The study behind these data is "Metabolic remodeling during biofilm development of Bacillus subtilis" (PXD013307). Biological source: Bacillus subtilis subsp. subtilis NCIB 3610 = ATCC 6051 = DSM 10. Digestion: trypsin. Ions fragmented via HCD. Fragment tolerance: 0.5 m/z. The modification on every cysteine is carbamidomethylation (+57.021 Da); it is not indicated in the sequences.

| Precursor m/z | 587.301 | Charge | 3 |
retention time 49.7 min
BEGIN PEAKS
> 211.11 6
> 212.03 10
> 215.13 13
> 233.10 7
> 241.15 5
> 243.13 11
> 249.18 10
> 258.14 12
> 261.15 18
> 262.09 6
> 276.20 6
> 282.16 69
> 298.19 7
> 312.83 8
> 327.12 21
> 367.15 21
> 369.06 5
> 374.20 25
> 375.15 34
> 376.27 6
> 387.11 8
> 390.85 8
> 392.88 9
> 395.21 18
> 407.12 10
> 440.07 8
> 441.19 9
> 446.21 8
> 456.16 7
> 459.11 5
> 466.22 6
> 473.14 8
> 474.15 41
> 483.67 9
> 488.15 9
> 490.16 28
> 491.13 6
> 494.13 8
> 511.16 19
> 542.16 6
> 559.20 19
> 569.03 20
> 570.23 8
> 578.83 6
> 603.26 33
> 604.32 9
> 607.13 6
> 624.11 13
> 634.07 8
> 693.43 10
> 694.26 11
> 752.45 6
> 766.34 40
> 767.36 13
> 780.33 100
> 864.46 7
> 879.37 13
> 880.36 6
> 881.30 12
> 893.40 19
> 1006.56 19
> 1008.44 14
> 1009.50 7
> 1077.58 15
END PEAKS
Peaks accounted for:
282.16  b3
369.06  a4
375.15  y3
376.27  y3 isotope
440.07  y7 2+
441.19  b8 2+
473.14  y4-NH3
490.16  y4
491.13  y4 isotope
494.13  b5-NH3
511.16  b5
569.03  y9 2+
603.26  y5
604.32  y5 isotope
607.13  b6-NH3
624.11  b6
693.43  b12 2+
766.34  y6
767.36  y6 isotope
879.37  y7
880.36  y7 isotope
881.30  b8
1008.44  y8
1009.50  y8 isotope
Shortlist:
* PSPDNIQELYLDSLR (confidence 99%)
Modified residues: none
Elemental formula: C77H122N20O27
Monoisotopic mass: 1758.8788 Da
Explained intensity: 42%
Backbone bonds with an ion: 9 of 14
Protein match: Glycine--tRNA ligase alpha subunit (glyQ, P54380)
Organism: Bacillus subtilis
Measured neutral mass: 1758.881 Da